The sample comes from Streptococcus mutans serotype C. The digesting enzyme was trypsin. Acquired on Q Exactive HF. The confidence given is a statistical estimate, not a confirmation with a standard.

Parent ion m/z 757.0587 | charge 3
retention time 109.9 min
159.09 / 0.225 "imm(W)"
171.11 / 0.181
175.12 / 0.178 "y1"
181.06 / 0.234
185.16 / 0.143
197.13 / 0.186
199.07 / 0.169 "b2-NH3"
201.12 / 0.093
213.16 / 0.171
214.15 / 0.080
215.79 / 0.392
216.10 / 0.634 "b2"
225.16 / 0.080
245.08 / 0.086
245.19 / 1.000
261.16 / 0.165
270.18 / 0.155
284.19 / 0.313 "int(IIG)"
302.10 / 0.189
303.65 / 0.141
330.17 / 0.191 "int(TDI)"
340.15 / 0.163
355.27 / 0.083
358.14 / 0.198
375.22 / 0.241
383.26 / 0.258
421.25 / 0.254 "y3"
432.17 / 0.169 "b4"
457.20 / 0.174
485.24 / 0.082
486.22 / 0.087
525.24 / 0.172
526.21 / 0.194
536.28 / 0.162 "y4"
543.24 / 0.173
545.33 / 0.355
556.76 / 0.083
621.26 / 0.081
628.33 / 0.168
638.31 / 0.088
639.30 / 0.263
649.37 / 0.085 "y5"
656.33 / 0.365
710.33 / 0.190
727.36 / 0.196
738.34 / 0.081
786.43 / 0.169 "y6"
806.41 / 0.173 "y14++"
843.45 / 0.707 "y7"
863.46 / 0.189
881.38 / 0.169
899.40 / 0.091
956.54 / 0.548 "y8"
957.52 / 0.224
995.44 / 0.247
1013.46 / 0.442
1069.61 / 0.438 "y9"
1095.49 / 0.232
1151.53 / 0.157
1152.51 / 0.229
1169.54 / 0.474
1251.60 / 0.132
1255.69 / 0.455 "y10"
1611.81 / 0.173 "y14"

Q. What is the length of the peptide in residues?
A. The peptide has 20 residues.

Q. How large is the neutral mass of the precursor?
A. 2268.154 Da = 3 × (m/z − 1.00728).

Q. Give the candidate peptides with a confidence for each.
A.
#1 SQTDIIGNNAWLLGHIDFVR (99%)